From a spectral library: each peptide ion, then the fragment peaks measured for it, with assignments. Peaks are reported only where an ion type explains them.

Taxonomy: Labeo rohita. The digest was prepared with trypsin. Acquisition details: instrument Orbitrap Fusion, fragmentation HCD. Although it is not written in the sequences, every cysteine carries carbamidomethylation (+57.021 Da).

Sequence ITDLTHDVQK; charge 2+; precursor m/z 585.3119
101.07:194 imm Q
110.07:269 imm H
129.10:728 y1-H2O
130.08:259 y1-NH3
147.11:583 y1
187.14:751 a2
197.13:183 b2-H2O
215.14:644 b2
217.08:452 int(TD)
258.14:206 y2-NH3
312.15:342 b3-H2O
330.16:545 b3
374.24:217 y3
420.73:235 y7 2+
478.24:410 y8 2+
489.27:227 y4
519.76:258 y9-H2O 2+
528.76:653 y9 2+
626.32:446 y5
727.37:748 y6
796.38:259 b7
840.44:315 y7
895.44:198 b8
955.47:999 y8
1056.51:684 y9
How sure: 99%

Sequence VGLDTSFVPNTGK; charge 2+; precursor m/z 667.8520
120.08:522 imm F
129.10:295 a2
147.11:224 y1
204.13:120 y2
305.18:123 y3
516.27:999 y5
615.34:167 y6
762.41:178 y7
849.44:241 y8
950.48:189 y9
1065.51:194 y10
How sure: 99%

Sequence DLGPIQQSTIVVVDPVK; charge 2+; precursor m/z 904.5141
129.10:440 y1-H2O
147.11:450 y1
201.12:480 a2
229.12:391 b2
268.16:367 int(LGP)
339.20:329 int(PIQ)
343.23:608 y3
383.19:497 b4
458.25:469 y4
656.39:407 y6
755.46:326 y7
761.94:342 y14 2+
1056.62:948 y10
1184.68:999 y11
1295.70:370 y12-NH3
1312.73:566 y12
How sure: 99%

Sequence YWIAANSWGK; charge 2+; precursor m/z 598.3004
129.10:274 y1-H2O
136.07:737 imm Y
147.11:196 y1
159.09:223 imm W
322.15:740 a2
350.15:807 b2
390.21:182 y3
477.24:147 y4
662.32:237 y6
733.36:623 y7
846.44:999 y8
How sure: 99%

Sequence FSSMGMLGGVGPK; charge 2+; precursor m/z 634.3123
120.08:999 imm F
129.10:204 y1-H2O
130.08:71 y1-NH3
147.11:125 y1
155.08:76 int(GP)
207.11:276 a2
217.10:183 b2-H2O
235.10:139 b2
244.16:84 y2
276.10:64 int(SMG)
301.18:260 y3
304.13:309 b3-H2O
322.14:101 b3
514.29:336 y6
627.38:276 y7
758.41:151 y8
815.44:678 y9
946.48:205 y10
1033.51:335 y11
1120.54:145 y12
How sure: 99%

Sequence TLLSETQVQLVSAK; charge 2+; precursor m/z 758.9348
129.10:220 y1-H2O
147.11:167 y1
185.16:321 int(LV-CO)
187.14:930 a2
201.12:215 y2-NH3
213.16:240 int(LV)
215.14:999 b2
218.15:135 y2
305.18:368 y3
328.22:125 b3
404.24:174 y4
517.33:143 y5
645.39:125 y6
744.46:205 y7
872.51:99 y8
973.56:334 y9
1102.58:175 y10
1189.63:555 y11
1302.71:266 y12
How sure: 99%